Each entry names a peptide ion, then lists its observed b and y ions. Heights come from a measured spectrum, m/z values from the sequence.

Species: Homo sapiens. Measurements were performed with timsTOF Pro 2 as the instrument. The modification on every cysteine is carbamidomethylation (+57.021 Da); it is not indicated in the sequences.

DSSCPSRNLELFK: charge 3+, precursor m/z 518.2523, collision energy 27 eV
407.265	34 (y3)
460.272	32 (y7++)
503.788	11 (y8++)
536.308	26 (y4)
552.314	100 (y9++)
632.329	93 (y10++)
649.392	20 (y5)
675.845	85 (y11++)
719.361	40 (y12++)
763.435	25 (y6)
1103.621	20 (y9)
1259.568	12 (b11)

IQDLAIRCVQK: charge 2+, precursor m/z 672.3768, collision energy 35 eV
242.150	100 (b2)
357.177	82 (b3)
470.261	42 (b4)
534.270	22 (y4)
541.298	19 (b5)
690.372	25 (y5)
803.456	54 (y6)
810.483	26 (b7)
874.493	15 (y7)
970.514	33 (b8)
987.577	14 (y8)
1069.582	34 (b9)
1102.604	46 (y9)
1197.641	17 (b10)
1230.662	19 (y10)

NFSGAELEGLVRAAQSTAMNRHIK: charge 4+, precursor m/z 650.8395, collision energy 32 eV
262.119	59 (b2)
349.151	62 (b3)
397.256	56 (y3)
435.242	46 (y7++)
477.209	21 (b5)
553.357	50 (y4)
593.311	39 (y10++)
606.252	49 (b6)
667.400	68 (y5)
708.367	77 (b14++)
719.336	67 (b7)
742.399	54 (y13++)
791.933	60 (y14++)
798.440	37 (y6)
815.913	26 (b16++)
869.477	38 (y7)
876.986	69 (y16++)
941.507	100 (y17++)
970.525	29 (y8)
998.049	45 (y18++)
1057.557	39 (y9)
1062.571	16 (y19++)
1098.089	44 (y20++)
1185.616	17 (y10)
1256.653	52 (y11)
1344.691	27 (b13)

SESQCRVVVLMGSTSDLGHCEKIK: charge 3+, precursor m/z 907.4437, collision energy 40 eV
388.292	65 (y3)
492.768	17 (y8++)
523.258	63 (b9++)
579.800	45 (b10++)
593.798	100 (y10++)
644.322	85 (y11++)
673.831	72 (b12++)
716.348	66 (y13++)
814.424	30 (y6)
847.373	56 (b7)
871.445	52 (y7)
887.945	67 (y16++)
984.530	28 (y8)
987.013	67 (y18++)
1022.483	72 (b19++)
1045.510	31 (b9)
1158.594	52 (b10)
1186.589	7 (y10)
1287.636	18 (y11)
1289.634	28 (b11)
1346.656	6 (b12)
1431.690	6 (y13)

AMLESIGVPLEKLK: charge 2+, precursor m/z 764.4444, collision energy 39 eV
260.197	33 (y2)
316.169	62 (b3)
388.292	25 (y3)
445.212	52 (b4)
517.334	37 (y4)
532.244	58 (b5)
630.419	36 (y5)
645.328	40 (b6)
702.349	39 (b7)
727.471	80 (y6)
801.417	19 (b8)
826.540	54 (y7)
883.561	100 (y8)
898.470	35 (b9)
996.645	55 (y9)
1083.677	33 (y10)
1212.720	34 (y11)
1325.804	45 (y12)
1381.776	19 (b13)

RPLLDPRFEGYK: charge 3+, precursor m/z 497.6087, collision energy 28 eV
254.161	11 (b2)
310.176	11 (y2)
367.198	14 (y3)
367.245	11 (b3)
424.759	15 (b7++)
448.735	81 (y7++)
480.329	9 (b4)
496.240	16 (y4)
498.293	24 (b8++)
506.248	28 (y8++)
562.814	13 (b9++)
591.325	15 (b10++)
595.356	100 (b5)
643.309	15 (y5)
667.859	18 (y11++)
672.857	13 (b11++)
692.409	11 (b6)
799.410	9 (y6)
896.462	4 (y7)

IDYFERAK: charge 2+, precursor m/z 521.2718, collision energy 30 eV
229.118	23 (b2)
374.251	12 (y3)
392.182	12 (b3)
503.294	28 (y4)
539.250	15 (b4)
650.362	94 (y5)
813.425	100 (y6)
824.394	10 (b6)
895.431	10 (b7)
928.452	60 (y7)

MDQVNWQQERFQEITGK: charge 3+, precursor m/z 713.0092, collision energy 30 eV
305.182	44 (y3)
375.133	70 (b3)
474.202	46 (b4)
489.772	39 (y8++)
547.309	49 (y5)
554.293	31 (y9++)
588.245	21 (b5)
618.323	72 (y10++)
658.296	36 (b10++)
675.367	27 (y6)
682.352	85 (y11++)
774.324	28 (b6)
775.392	29 (y12++)
832.413	100 (y13++)
860.381	47 (b13++)
881.947	53 (y14++)
902.383	29 (b7)
945.977	21 (y15++)
1003.490	30 (y16++)
1107.579	28 (y9)

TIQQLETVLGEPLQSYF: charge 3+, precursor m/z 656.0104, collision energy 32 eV
329.150	61 (y2)
343.198	69 (b3)
416.182	94 (y3)
471.256	54 (b4)
544.240	46 (y4)
657.324	63 (y5)
713.383	45 (b6)
754.377	53 (y6)
814.430	92 (b7)
913.499	28 (b8)
940.441	68 (y8)
1026.583	30 (b9)
1053.525	27 (y9)
1083.604	100 (b10)
1212.647	28 (b11)

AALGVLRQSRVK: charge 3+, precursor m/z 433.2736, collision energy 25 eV
313.187	17 (b4)
402.282	12 (y3)
443.783	24 (y7++)
493.317	20 (y8++)
521.828	35 (y9++)
576.354	22 (b11++)
578.370	100 (y10++)
613.888	25 (y11++)

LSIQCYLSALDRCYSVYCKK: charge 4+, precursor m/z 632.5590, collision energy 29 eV
299.655	36 (y4++)
314.207	22 (b3)
435.238	70 (y3)
442.266	34 (b4)
474.236	36 (y7++)
598.302	38 (y4)
602.297	35 (b5)
632.302	30 (y9++)
689.816	35 (y10++)
697.370	20 (y5)
746.358	17 (y11++)
765.360	100 (b6)
781.876	62 (y12++)
784.402	19 (y6)
825.392	25 (y13++)
878.444	18 (b7)
881.934	25 (y14++)
947.466	12 (y7)
963.466	37 (y15++)
965.464	40 (b16++)
1036.513	18 (b9)
1043.481	21 (y16++)
1107.496	15 (y8)
1107.511	27 (y17++)